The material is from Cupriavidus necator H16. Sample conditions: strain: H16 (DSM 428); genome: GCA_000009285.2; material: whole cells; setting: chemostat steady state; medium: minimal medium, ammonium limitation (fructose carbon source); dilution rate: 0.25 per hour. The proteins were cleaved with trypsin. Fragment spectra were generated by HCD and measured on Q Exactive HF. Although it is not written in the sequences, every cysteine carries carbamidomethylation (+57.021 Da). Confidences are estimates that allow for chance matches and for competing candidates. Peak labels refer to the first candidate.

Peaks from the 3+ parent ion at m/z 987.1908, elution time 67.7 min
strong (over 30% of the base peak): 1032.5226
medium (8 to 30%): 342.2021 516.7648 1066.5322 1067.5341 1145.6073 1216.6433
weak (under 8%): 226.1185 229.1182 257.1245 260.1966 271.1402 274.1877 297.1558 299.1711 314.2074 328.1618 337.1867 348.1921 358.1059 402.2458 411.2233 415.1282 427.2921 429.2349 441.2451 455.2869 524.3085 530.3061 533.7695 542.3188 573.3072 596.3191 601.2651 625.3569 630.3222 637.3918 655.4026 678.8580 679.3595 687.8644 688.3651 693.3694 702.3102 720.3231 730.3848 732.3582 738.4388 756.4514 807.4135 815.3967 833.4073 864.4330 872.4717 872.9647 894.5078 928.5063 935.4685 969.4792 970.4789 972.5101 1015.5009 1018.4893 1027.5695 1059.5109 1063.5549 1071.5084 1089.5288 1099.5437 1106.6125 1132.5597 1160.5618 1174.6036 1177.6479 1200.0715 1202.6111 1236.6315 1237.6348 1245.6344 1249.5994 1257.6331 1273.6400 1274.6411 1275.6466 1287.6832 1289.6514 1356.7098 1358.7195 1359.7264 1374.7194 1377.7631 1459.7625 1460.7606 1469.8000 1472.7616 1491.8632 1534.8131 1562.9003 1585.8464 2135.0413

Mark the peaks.
y9 = 1032.5226, y9²⁺ = 516.7648, y10 = 1145.6073, y11 = 1216.6433, b3 = 342.2021, y7 = 864.4330, b5-H2O = 524.3085, y12 = 1287.6832, y8 = 935.4685, y9-NH3 = 1015.5009, y14 = 1472.7616, b5 = 542.3188, b4 = 455.2869, b6 = 655.4026, internal QQ = 257.1245, internal LGQ = 299.1711, b6-H2O = 637.3918, b2 = 229.1182, y10²⁺ = 573.3072, b13-H2O = 1356.7098, b13 = 1374.7194, b12-H2O = 1257.6331, y15 = 1585.8464, b7-H2O = 738.4388, b7 = 756.4514, a4 = 427.2921, internal DLLS = 429.2349, y5 = 693.3694, b12 = 1275.6466, internal PAG = 226.1185, y4 = 530.3061, y6 = 807.4135, a3 = 314.2074, y3 = 402.2458, b9 = 928.5063, y2 = 274.1877, b11 = 1174.6036, b14-H2O = 1469.8000, internal QAA = 271.1402, b10 = 1027.5695, internal GQAA = 328.1618

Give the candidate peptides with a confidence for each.
1. IDLLSLTN(deam)GVM(ox)TVLGQAALPAGNYQQVR - 0.95

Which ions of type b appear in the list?
b2, b3, b4, b5, b6, b7, b9, b10, b11, b12 and b13.

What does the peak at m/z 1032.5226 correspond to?
What appears at m/z 1032.5226 is y9, namely the last 9 residues (PAGNYQQVR), charge 1+.

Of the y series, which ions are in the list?
y2, y3, y4, y5, y6, y7, y8, y9, y10, y11, y12, y14 and y15.

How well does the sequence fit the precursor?
Since the calculated m/z is 987.1901, the error works out to +0.7 ppm.